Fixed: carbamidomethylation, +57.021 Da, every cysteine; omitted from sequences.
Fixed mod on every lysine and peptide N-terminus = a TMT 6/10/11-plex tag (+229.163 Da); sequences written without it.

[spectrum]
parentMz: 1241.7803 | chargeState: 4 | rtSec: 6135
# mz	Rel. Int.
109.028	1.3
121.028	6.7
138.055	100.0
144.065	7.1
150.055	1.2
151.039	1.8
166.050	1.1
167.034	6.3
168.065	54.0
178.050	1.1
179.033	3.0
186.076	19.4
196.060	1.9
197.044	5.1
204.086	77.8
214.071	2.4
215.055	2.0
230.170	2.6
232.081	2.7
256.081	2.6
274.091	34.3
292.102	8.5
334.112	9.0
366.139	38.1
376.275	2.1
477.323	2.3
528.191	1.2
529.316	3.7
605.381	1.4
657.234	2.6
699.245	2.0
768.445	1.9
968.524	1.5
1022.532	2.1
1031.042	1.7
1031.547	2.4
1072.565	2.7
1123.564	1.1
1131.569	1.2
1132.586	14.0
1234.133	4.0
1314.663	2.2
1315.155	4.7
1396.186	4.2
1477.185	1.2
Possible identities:
#1 ALDN[Glycan:HexNAc6Hex5NeuAc3]SSLYAEYQTK isolated at M+1 0.90
Mods: an N-glycan of composition HexNAc6Hex5NeuAc3 on N4
Molecular formula: C197[13C]8H326N28[15N]2O109
Calculated mass: 4962.1098 Da
Intensity explained: 86%
Backbone bonds with an ion: 6 of 13
Precursor neutral mass: 4963.092 Da (M+1 peak)
Order taken from the database: A1-D3, N4-Y8, A9-E10
Fragment matches: [(376.275, "y1"), (477.323, "y2"), (605.381, "y3"), (768.445, "y4"), (968.524, "y6"), (529.316, "b3"), (138.055, "HexNAc fragment oxonium"), (144.065, "HexNAc fragment oxonium"), (168.065, "HexNAc-2H2O oxonium"), (186.076, "HexNAc-H2O oxonium"), (204.086, "HexNAc oxonium"), (274.091, "NeuAc-H2O oxonium"), (292.102, "NeuAc oxonium"), (366.139, "HexHexNAc oxonium"), (528.191, "Hex2HexNAc oxonium"), (657.234, "HexHexNAcNeuAc oxonium"), (1031.042, "Y0^2+"), (1132.586, "Y1^2+"), (1234.133, "Y2^2+"), (1315.155, "Y3^2+"), (1396.186, "Y4^2+"), (230.170, "tag ion"), (1031.547, "Y0^2+ isotope")]

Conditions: Source organism: Equus caballus. Sample details: material: saliva; mixed conditions: acute abdominal disease and healthy horses with pooled internal standard. enzyme=trypsin. The data come from Q Exactive Plus.